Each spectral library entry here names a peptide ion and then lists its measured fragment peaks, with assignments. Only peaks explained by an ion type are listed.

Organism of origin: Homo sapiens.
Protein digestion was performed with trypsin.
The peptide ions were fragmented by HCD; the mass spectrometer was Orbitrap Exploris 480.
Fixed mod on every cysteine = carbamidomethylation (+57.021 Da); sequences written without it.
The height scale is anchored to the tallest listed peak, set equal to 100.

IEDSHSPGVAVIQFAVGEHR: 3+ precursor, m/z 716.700
<pre>
175.119[26] <y1>
215.140[7] <a2>
228.135[16] <internal GVA>
242.150[21] <internal IQ>
312.179[25] <y2>
341.221[9] <internal VIQ>
461.717[9] <b9(2+)>
463.237[11] <y8-H2O(2+)>
463.732[13] <y8-NH3(2+)>
497.236[32] <b10(2+)>
498.243[45] <y4>
546.771[16] <b11(2+)>
597.312[40] <y5>
603.308[7] <b12(2+)>
668.349[66] <y6>
815.417[100] <y7>
823.356[10] <b8>
922.428[29] <b9>
926.454[21] <y8-NH3>
943.478[87] <y8>
993.465[81] <b10>
1056.560[40] <y9>
1074.518[7] <b11-H2O>
1092.533[76] <b11>
1155.629[7] <y10>
1205.618[20] <b12>
1333.679[9] <b13>
</pre>
How sure: secure, 99%